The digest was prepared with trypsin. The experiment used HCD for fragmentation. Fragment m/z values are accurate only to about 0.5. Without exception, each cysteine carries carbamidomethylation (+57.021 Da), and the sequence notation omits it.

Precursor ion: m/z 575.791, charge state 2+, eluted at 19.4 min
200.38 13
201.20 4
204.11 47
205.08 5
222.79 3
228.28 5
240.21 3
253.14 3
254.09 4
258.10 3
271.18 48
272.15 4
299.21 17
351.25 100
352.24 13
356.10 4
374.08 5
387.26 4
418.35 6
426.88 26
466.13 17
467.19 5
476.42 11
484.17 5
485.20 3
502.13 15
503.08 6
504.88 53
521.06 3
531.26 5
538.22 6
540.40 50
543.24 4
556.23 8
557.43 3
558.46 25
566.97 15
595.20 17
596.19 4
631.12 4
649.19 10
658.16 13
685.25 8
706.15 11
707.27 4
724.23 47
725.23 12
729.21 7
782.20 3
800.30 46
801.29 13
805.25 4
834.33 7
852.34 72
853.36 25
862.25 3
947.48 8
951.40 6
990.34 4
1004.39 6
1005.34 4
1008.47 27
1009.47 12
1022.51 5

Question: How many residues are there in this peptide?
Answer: 11 residues in total.

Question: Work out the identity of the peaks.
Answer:
204.11: y2
351.25: y3
466.13: y4
595.20: y5
724.23: y6
852.34: y7
426.88: y7++
951.40: y8
476.42: y8++
1008.47: y9
504.88: y9++
540.40: y10++
299.21: b4
556.23: b6
685.25: b7
800.30: b8
947.48: b9
1004.39: b10
706.15: y6-H2O
834.33: y7-H2O
990.34: y9-H2O
538.22: b6-H2O
271.18: a4
566.97: precursor-H2O++
352.24: y3 iso1
467.19: y4 iso1
557.43: b6 iso1
596.19: y5 iso1
725.23: y6 iso1
801.29: b8 iso1
853.36: y7 iso1
1005.34: b10 iso1
1009.47: y9 iso1

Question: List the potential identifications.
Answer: AAGVKEEDFGK
Estimated probability: 0.99

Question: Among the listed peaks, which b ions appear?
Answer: b4, b6, b7, b8, b9 and b10.

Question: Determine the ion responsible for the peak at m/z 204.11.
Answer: For m/z 204.11, the assignment is y2: the last 2 residues (GK), charge 1+.

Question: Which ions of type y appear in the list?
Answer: y2, y3, y4, y5, y6, y7, y8, y9 and y10.